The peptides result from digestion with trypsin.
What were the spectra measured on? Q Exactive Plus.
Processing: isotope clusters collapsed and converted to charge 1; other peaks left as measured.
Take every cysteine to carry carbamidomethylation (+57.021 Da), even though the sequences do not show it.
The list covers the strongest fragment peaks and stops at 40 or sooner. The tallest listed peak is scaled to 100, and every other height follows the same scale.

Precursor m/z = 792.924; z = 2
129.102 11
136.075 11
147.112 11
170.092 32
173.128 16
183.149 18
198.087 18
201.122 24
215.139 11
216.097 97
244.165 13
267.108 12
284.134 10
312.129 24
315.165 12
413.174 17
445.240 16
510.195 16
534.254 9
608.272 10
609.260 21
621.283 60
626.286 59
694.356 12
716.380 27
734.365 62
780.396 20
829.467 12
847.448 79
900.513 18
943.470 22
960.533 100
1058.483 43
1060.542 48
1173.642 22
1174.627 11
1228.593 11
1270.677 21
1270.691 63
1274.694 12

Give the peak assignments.
147.112 y1 | 244.165 y2 | 829.467 y9 | 900.513 y10 | 1060.542 y11 | 1270.677 y13 | 216.097 b2 | 315.165 b3 | 129.102 y1-H2O | 198.087 b2-H2O

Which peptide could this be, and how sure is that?
1. TNVPICALGGSVATPK, probability 0.99

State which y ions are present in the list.
y1, y2, y9, y10, y11 and y13.

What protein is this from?
Carboxypeptidase Q (SAMN05444388_10457, A0A1M5M5Z8), residues 107 to 122.